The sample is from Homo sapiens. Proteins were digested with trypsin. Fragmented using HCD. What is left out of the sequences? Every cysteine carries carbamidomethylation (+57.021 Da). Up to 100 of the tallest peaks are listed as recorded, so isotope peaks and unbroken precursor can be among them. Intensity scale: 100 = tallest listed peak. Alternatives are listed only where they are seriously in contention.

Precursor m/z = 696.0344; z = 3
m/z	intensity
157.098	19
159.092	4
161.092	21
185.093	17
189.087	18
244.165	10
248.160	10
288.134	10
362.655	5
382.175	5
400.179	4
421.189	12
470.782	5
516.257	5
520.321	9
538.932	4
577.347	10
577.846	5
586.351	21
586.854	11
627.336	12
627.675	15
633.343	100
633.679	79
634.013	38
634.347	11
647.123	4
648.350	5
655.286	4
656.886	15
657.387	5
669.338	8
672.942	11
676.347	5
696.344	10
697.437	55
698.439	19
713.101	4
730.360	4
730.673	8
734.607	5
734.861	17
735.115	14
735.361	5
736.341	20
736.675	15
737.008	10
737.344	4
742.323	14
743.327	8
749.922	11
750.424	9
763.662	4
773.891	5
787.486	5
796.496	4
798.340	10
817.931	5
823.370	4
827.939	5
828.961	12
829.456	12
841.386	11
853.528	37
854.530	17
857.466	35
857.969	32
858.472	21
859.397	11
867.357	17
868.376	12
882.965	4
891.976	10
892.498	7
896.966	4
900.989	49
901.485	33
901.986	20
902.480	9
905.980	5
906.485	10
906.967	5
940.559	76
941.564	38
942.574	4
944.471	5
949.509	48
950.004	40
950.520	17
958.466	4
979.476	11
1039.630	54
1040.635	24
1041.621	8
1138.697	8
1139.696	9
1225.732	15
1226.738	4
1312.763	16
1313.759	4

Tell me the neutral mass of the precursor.
From (m/z − 1.00728) × 3 we get 2085.081 Da.

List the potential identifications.
TSPSGGTWSSVVSGVPRLSPK
Estimated probability: 99%

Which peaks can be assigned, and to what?
157.098: y(3)-H2O^2, 159.092: immonium W, 161.092: a(2), 185.093: int SP, 189.087: b(2), 244.165: y(2), 288.134: int TW, 470.782: y(9)^2, 520.321: y(10)^2, 633.343: y(19)^3, 633.679: y(19)^3 M+1, 634.013: y(19)^3 M+2, 634.347: y(19)^3 M+3, 656.886: y(13)^2, 657.387: y(13)^2 M+1, 749.922: y(14)^2, 750.424: y(14)^2 M+1, 796.496: y(7), 828.961: y(16)^2, 829.456: y(16)^2 M+1, 853.528: y(8), 854.530: y(8) M+1, 857.466: y(17)^2, 857.969: y(17)^2 M+1, 858.472: y(17)^2 M+2, 891.976: y(18)-H2O^2, 900.989: y(18)^2, 901.485: y(18)^2 M+1, 901.986: y(18)^2 M+2, 902.480: y(18)^2 M+3, 940.559: y(9), 941.564: y(9) M+1, 942.574: y(9) M+2, 949.509: y(19)^2, 950.004: y(19)^2 M+1, 1039.630: y(10), 1040.635: y(10) M+1, 1138.697: y(11), 1139.696: y(11) M+1, 1225.732: y(12), 1226.738: y(12) M+1, 1312.763: y(13), 1313.759: y(13) M+1